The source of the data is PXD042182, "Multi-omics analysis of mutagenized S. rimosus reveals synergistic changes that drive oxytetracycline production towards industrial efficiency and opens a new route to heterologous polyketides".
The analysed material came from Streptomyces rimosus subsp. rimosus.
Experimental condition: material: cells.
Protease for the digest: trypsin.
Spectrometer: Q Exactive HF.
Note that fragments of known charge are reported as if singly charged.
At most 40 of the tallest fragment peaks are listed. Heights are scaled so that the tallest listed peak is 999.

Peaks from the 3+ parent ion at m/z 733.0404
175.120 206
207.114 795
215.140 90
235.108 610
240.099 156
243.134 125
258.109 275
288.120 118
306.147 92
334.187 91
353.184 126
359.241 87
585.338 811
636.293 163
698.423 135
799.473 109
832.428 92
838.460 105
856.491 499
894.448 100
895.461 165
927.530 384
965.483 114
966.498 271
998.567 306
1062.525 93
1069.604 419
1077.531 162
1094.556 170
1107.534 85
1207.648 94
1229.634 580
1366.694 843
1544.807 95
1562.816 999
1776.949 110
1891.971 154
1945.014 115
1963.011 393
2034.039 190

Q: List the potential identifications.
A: {"YAADTLPVHC[Carbamidomethyl]AAAGTLPELAR": "very high"}

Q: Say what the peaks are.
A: y1 +R at 175.120; y3 +LA at 359.241; y5 +PE at 585.338; y6 +L at 698.423; y7 +T at 799.473; y8 +G at 856.491; y9 +A at 927.530; y10 +A at 998.567; y11 +A at 1069.604; y12 +C[Carbamidomethyl] at 1229.634; y13 +H at 1366.694; y15 +PV at 1562.816; y16(2+) +L at 838.460; y17 +T at 1776.949; y18 +D at 1891.971; y19 +A at 1963.011; y20 +A at 2034.039; b2 +YA at 235.108; b3 +A at 306.147; y15-H2O at 1544.807; y19-H2O at 1945.014; a2 at 207.114; TL internal at 215.140; EL internal at 243.134; AAD internal at 258.109; ADT internal at 288.120; PVH internal at 334.187; PVHC[Carbamidomethyl]AA internal at 636.293

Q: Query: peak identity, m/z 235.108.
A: That's b2 at m/z 235.108, in other words the first 2 residues (YA), charge 1+.